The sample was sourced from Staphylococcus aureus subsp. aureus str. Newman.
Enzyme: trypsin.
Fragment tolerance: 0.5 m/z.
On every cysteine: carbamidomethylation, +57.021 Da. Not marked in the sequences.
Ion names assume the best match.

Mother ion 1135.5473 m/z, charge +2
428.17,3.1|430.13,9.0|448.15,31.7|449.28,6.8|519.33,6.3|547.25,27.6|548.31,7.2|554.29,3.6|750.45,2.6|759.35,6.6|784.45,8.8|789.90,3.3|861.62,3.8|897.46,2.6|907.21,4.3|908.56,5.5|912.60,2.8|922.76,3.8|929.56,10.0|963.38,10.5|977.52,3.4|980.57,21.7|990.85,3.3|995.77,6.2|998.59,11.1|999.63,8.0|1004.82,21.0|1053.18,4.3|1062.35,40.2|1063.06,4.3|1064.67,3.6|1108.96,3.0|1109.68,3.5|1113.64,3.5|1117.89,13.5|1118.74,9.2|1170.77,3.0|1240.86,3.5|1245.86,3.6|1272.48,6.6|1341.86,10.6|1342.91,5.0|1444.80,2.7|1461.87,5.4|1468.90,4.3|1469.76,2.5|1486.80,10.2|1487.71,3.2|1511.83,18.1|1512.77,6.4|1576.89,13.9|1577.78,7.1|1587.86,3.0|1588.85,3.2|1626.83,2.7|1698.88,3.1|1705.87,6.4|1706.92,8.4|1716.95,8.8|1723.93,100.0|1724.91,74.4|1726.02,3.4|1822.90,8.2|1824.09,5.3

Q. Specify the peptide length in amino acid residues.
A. 19 residues long.

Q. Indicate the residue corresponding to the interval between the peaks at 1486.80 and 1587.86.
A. Gap: 101.06 | Match: threonine (T) | Residue mass: 101.05

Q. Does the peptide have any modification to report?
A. None.

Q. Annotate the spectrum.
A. 554.29 y4+; 784.45 y6+ +TE; 897.46 y7+ +L; 998.59 y8+ +T; 1341.86 y11+ +TIE; 1511.83 y13+ +GI; 1626.83 y14+ +D; 1723.93 y15+ +P; 1822.90 y16+ +V; 448.15 b3+ +FYH; 547.25 b4+ +V; 759.35 b6+ +PD; 929.56 b8+ +GI; 1486.80 b13+; 1587.86 b14+ +T; 1716.95 b15+ +E; 1004.82 b17++ +KY; 1109.68 y9-H2O+; 1705.87 y15-H2O+; 1706.92 y15-NH3+; 1468.90 b13-H2O+; 1698.88 b15-H2O+; 519.33 a4+; 980.57 y8-H2O+ or y17++; 1062.35 y18++ or b18++; 449.28 b3+ isotope; 548.31 b4+ isotope; 999.63 y8+ isotope; 1342.91 y11+ isotope; 1469.76 b13-H2O+ isotope; 1487.71 b13+ isotope; 1512.77 y13+ isotope; 1588.85 b14+ isotope; 1724.91 y15+ isotope; 1824.09 y16+ isotope

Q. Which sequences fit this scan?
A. FYHVPDGITIETLTEKYDE
Estimated probability: 0.99